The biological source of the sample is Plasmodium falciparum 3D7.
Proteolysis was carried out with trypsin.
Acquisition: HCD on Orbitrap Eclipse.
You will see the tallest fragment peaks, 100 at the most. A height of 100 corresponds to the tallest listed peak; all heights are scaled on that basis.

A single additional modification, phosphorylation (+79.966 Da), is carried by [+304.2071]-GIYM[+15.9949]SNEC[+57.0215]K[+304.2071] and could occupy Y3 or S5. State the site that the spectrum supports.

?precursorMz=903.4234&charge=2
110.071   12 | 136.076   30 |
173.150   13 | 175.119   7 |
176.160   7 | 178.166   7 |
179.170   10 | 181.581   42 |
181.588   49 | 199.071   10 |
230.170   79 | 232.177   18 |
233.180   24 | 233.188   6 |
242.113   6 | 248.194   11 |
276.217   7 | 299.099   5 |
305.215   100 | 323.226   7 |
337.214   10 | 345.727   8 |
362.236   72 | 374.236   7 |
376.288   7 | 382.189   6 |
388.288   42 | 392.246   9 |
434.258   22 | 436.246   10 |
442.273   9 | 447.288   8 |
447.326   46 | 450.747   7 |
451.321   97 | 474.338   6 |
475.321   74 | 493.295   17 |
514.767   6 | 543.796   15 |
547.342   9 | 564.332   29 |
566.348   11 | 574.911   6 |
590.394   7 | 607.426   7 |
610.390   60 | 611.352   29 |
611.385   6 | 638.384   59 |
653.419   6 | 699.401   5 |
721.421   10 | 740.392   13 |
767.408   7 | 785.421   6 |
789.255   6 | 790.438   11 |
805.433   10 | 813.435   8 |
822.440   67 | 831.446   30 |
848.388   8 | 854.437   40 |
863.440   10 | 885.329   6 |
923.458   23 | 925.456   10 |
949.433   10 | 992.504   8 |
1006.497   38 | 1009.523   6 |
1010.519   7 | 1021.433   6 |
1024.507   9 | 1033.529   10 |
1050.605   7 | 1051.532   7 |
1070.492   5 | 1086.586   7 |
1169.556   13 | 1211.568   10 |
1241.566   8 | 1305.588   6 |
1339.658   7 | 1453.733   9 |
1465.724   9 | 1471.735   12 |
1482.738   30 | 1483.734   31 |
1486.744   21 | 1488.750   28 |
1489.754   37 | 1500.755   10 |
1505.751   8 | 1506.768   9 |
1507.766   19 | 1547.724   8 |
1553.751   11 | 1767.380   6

Fits S5, not Y3: b3 at 638.384, b4 at 785.421 and y5 at 1021.433. Site = S5; peptide = [+304.2071]-GIYM[+15.9949]S[+79.9663]NEC[+57.0215]K[+304.2071].

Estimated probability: 0.99
Assigned peaks:
ion	m/z
imm Y	136.076
cleaved tag	305.215
b1	362.236
a2	447.326
y1	451.321
b2	475.321
a3	610.390
y2	611.352
b3	638.384
b4-CH4SO	721.421
y3	740.392
b4-H2O	767.408
b4	785.421
y4	854.437
y5-H3PO4	923.458
y5	1021.433
y6-H3PO4	1070.492